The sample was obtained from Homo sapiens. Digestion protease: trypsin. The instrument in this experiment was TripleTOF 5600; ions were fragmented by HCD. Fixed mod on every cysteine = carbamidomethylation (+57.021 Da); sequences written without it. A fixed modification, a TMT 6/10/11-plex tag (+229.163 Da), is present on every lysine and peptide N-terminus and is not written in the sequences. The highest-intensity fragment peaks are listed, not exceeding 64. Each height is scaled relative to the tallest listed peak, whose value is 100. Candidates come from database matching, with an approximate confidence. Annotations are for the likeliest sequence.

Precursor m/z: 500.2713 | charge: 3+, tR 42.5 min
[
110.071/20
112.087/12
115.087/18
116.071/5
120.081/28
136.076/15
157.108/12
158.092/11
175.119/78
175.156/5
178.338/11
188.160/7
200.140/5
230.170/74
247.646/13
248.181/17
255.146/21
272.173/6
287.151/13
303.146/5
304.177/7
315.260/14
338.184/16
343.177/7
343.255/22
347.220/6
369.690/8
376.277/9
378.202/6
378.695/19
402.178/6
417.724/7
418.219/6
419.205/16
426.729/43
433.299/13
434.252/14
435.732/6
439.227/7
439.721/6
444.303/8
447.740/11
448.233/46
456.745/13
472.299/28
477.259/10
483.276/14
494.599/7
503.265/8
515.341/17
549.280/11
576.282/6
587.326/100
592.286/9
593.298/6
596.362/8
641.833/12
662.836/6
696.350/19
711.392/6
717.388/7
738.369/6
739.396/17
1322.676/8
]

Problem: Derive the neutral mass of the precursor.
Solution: 1497.792 Da, the result of (m/z minus 1.00728) times 3.

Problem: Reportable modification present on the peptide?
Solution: No, none to report.

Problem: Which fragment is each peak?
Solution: 175.119 y1 +R | 247.646 y3++ +YR | 456.745 y6++ +FRD | 343.177 y7+++ +D | 343.255 b1 +L | 472.299 b2 +E | 587.326 b3 +D | 503.265 b6++ +FRD | 157.108 y1-H2O | 158.092 y1-NH3 | 477.259 y3-NH3 | 592.286 y4-NH3 | 447.740 y6-H2O++ | 448.233 y6-NH3++ | 576.282 b7-NH3++ | 315.260 a1 | 444.303 a2 | 494.599 prec-NH3+++ | 304.177 int(FR) | 419.205 int(DFR) | 112.087 immonium R-NH3 | 120.081 immonium F | 136.076 immonium Y | 230.170 cleaved tag

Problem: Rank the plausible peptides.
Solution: LEDFRDYRR, 0.98